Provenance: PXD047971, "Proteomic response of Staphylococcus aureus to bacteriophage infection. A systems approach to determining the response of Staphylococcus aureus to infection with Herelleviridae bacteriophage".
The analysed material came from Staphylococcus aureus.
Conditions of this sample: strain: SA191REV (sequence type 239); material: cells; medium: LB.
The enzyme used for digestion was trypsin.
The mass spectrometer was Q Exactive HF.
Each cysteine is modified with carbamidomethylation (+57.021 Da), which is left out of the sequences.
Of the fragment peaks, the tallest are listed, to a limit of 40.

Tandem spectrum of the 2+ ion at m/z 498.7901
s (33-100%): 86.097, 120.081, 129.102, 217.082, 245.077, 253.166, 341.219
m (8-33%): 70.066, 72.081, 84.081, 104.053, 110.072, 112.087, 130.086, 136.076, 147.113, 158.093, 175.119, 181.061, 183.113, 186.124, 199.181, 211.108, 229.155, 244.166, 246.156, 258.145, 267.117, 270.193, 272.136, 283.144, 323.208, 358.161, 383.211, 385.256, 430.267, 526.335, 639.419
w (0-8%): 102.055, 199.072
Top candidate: DELIGKPPK (near certain, 99%)
Elemental formula: C45H77N11O14 | Calculated monoisotopic mass: 995.5651 Da | Mass error: +0.5 ppm | Matched intensity: 55% | Cleavages seen: 6 of 8 | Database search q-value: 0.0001 | Measured neutral mass: 995.566 Da | Order taken from the database: D1-E2, G5-K6
Labelled peaks: 147.113 -> y1+, 244.166 -> y2+, 341.219 -> y3+, 526.335 -> y5+, 639.419 -> y6+, 245.077 -> b2+, 358.161 -> b3+, 129.102 -> y1-H2O+, 130.086 -> y1-NH3+, 323.208 -> y3-H2O+, 217.082 -> a2+, 186.124 -> internal GK, 70.066 -> Imm-P, 84.081 -> Imm-K-NH3, 86.097 -> Imm-L/I, 102.055 -> Imm-E